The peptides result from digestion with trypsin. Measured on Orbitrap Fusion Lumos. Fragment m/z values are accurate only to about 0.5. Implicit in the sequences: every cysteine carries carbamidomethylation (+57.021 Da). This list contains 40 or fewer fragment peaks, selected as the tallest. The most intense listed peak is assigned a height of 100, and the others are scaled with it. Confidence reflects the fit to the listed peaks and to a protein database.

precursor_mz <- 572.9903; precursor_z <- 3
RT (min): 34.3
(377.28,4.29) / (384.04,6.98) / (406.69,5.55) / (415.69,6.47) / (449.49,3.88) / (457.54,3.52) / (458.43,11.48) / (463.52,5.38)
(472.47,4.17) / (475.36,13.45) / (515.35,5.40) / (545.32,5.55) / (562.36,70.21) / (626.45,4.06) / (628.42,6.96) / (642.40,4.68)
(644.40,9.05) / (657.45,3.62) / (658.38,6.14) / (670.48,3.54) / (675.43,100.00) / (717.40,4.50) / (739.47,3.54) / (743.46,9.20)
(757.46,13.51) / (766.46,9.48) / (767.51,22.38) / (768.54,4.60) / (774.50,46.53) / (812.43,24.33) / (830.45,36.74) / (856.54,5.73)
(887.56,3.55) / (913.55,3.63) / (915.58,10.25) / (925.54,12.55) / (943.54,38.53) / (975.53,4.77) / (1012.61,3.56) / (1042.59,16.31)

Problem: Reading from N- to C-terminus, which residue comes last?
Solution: Arginine, R.

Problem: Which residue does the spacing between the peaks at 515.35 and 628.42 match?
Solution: The interval measures 113.07 and matches leucine or isoleucine (L/I), residue mass 113.08.

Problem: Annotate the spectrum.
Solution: b8(2+) (415.69), b9(2+) (472.47), y4 (475.36), b5 (515.35), y5 (562.36), b6 (628.42), y6-H2O (657.45), y6-NH3 (658.38), y6 (675.43), b7 (743.46), y7 (774.50), b8-H2O (812.43), b8 (830.45), y8 (887.56), a9 (915.58), b9-H2O (925.54), b9 (943.54), b10 (1042.59)

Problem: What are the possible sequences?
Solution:
#1 SVKEAIDSLVLSNSVR (high)